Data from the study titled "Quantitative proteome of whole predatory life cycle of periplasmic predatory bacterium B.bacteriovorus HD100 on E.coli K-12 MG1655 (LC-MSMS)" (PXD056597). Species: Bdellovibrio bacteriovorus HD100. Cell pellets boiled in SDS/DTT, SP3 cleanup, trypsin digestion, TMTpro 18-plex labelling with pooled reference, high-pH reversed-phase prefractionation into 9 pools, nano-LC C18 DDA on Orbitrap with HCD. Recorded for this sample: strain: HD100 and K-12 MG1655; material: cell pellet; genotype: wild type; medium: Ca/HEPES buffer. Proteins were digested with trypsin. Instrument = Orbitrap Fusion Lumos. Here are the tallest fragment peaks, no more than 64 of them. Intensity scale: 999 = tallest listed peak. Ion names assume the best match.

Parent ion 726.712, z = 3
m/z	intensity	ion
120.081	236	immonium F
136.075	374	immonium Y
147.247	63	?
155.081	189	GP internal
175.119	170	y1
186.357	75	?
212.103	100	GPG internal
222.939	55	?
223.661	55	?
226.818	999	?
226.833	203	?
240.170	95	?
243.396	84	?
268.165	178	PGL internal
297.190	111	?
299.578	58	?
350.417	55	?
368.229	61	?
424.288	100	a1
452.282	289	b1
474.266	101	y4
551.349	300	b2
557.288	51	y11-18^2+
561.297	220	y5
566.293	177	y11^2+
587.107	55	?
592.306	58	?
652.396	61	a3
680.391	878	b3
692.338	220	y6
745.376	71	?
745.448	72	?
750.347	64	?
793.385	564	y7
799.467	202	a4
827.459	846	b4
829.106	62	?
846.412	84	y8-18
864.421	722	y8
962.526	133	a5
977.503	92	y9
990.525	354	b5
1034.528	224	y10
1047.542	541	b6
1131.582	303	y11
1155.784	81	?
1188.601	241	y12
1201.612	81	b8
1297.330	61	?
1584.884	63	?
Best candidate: [+304.2071]-FVEFYGPGLATMSLADR
Est. probability: 99%
Mods: a TMTpro tag on the N-terminus
Share of listed intensity explained: 76%
Backbone bonds with an ion: 14 of 16
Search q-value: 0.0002
Source protein: Aconitate hydratase (acnA, Q6MIH9)
Residues: 283-299
Protein's organism: Bdellovibrio bacteriovorus
Precursor neutral mass: 2177.114 Da